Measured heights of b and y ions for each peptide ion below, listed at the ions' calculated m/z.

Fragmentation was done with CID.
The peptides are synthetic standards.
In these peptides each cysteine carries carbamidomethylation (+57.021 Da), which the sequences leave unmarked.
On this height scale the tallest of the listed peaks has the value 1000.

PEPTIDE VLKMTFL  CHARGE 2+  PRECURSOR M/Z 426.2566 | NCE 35
752.438 137 y6, 720.411 342 b6, 639.353 1000 y5, 573.343 82 b5, 511.258 33 y4
472.295 16 b4, 380.218 19 y3, 376.722 7 y6(2+), 360.709 51 b6(2+), 341.255 13 b3
320.180 1 y5(2+), 287.175 1 b5(2+), 279.170 88 y2, 236.651 1 b4(2+), 213.160 235 b2
132.102 60 y1

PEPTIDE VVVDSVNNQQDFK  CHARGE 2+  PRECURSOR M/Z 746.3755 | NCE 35
1345.638 281 b12, 1293.607 208 y11, 1198.570 193 b11, 1194.539 399 y10, 1083.543 207 b10
1079.512 409 y9, 992.480 279 y8, 955.484 148 b9, 893.411 905 y7, 827.426 60 b8
779.368 322 y6, 713.383 262 b7, 696.841 214 y12(2+), 665.325 192 y5, 647.307 1000 y11(2+)
599.340 262 b6, 597.773 89 y10(2+), 540.259 99 y9(2+), 537.267 226 y4, 500.271 149 b5
447.209 42 y7(2+), 413.239 158 b4, 409.208 279 y3, 390.188 32 y6(2+), 298.213 105 b3
294.181 172 y2

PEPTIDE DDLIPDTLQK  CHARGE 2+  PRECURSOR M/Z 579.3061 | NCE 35
1011.499 15 b9, 927.551 9 y8, 883.441 6 b8, 814.467 62 y7, 770.357 2 b7
701.383 1000 y6, 669.309 4 b6, 604.330 6 y5, 521.793 6 y9(2+), 489.303 5 y4
464.279 53 y8(2+), 457.229 592 b4, 388.255 2 y3, 351.195 4 y6(2+), 344.145 222 b3
275.171 10 y2, 231.061 9 b2

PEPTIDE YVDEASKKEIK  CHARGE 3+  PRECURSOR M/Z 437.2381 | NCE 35
1050.510 1 b9, 1047.568 1 y9, 932.541 1 y8, 921.468 1 b8, 803.499 4 y7
793.373 2 b7, 732.461 4 y6, 665.278 1 b6, 645.429 2 y5, 582.301 12 b10(2+)
578.246 1 b5, 573.822 296 y10(2+), 525.759 133 b9(2+), 524.288 1000 y9(2+), 517.334 26 y4
507.209 13 b4, 466.774 46 y8(2+), 461.237 3 b8(2+), 402.253 41 y7(2+), 397.190 1 b7(2+)
389.239 6 y3, 378.166 11 b3, 366.734 3 y6(2+), 323.218 1 y5(2+), 263.139 81 b2
260.197 65 y2, 259.171 1 y4(2+), 195.123 1 y3(2+), 147.113 9 y1, 130.602 2 y2(2+)

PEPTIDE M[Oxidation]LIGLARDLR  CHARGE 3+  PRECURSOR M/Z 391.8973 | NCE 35
913.558 1 y8, 886.482 1 b8, 630.368 1 y5, 615.353 1 b6, 559.331 5 y4
544.316 7 b5, 513.825 199 y9(2+), 500.286 6 b9(2+), 457.283 1000 y8(2+), 443.744 204 b8(2+)
431.232 7 b4, 403.230 15 y3, 400.741 445 y7(2+), 386.231 148 b7(2+), 374.211 134 b3
372.230 38 y6(2+), 315.688 106 y5(2+), 288.203 318 y2, 280.169 13 y4(2+), 261.127 116 b2
202.119 2 y3(2+), 175.119 12 y1